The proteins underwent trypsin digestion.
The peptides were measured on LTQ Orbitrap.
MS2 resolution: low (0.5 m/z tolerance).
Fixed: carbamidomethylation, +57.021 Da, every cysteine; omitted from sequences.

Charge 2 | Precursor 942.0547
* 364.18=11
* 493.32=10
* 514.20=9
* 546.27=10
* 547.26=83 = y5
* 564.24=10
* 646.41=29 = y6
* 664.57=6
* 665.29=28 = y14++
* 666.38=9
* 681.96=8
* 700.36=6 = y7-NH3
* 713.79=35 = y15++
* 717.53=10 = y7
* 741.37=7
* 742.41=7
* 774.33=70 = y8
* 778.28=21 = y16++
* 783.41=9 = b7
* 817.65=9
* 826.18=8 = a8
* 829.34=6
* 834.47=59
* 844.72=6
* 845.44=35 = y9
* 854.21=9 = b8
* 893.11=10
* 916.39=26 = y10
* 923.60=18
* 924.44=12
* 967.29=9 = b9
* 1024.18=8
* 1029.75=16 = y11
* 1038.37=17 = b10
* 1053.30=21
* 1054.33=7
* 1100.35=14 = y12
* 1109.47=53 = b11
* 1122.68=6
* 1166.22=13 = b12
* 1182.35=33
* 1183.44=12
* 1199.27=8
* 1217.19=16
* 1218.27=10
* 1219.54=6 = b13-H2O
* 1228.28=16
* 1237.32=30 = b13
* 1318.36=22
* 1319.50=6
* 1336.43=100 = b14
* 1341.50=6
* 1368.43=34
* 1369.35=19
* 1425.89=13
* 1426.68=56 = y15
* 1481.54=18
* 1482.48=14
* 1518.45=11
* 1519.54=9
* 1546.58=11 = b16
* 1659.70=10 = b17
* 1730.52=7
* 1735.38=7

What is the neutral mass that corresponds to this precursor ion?
From (m/z − 1.00728) × 2 we get 1882.095 Da.

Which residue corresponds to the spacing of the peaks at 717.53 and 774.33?
Difference 56.80, in line with glycine (G) (residue mass 57.02).

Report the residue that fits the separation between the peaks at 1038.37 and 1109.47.
Here the gap is 71.10, a match for alanine (A) with its residue mass of 71.04.

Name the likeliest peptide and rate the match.
DVLEPTQALAAGAVPILAK[Label:13C(6)] (0.99)

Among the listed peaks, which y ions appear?
y5, y6, y7, y8, y9, y10, y11, y12, y14, y15 and y16.

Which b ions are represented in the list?
b7, b8, b9, b10, b11, b12, b13, b14, b16 and b17.

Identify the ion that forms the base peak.
Peak at m/z 1336.43, assigned b14: the first 14 residues (DVLEPTQALAAGAV), charge 1+.

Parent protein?
A-kinase anchor protein 12 (Akap12, Q9WTQ5), residues 1208 to 1226.